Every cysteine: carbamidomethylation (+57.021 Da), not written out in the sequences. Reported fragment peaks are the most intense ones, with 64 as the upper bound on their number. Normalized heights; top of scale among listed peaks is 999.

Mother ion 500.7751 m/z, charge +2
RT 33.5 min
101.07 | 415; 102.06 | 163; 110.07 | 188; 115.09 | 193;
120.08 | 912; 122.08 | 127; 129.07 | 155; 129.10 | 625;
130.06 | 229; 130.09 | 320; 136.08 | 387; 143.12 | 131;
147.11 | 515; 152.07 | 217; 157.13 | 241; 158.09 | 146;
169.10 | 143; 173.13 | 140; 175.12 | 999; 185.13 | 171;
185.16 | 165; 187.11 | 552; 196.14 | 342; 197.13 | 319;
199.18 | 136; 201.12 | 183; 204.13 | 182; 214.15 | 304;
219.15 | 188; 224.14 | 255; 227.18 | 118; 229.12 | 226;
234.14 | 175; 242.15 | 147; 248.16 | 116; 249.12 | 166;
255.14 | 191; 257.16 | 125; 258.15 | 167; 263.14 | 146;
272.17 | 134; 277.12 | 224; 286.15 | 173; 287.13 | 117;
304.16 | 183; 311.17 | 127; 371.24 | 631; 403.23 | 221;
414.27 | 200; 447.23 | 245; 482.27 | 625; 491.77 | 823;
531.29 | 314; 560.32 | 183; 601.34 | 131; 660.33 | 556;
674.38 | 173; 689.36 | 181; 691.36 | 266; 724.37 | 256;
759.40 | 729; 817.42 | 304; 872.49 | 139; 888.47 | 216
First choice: QLVEQVER 0.99
Modifications: none
Elemental formula: C42H73N13O15
Explained intensity: 32%
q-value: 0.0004
From protein: Nucleolar complex protein 2 homolog (AXG93_3233s1090, A0A176WB25)
Residues: 573-580
Identified fragments: {"y1": 175.12, "precursor-18(2+)": 491.77, "y6": 759.40, "y5": 660.33, "a1": 101.07, "y4": 531.29, "a2": 214.15, "b2-18": 224.14, "y3": 403.23, "y2": 304.16, "y2-18": 286.15, "Imm-E": 102.06, "b2": 242.15, "y1-17": 158.09, "y7": 872.49, "y2-17": 287.13}

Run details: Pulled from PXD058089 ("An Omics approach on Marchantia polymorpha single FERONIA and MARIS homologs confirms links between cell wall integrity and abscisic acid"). Organism(s): Marchantia polymorpha. Recorded for this sample: run type: fraction series; material: thallus with rhizoids; pooled conditions: Tak-1, Tak-2, Mpfer-1, Mpmri-1; extract: strong cation exchange fractionation; fraction: SCX fraction 6. For digestion, trypsin was used. Mass spectrometer Q Exactive Plus, fragmentation HCD.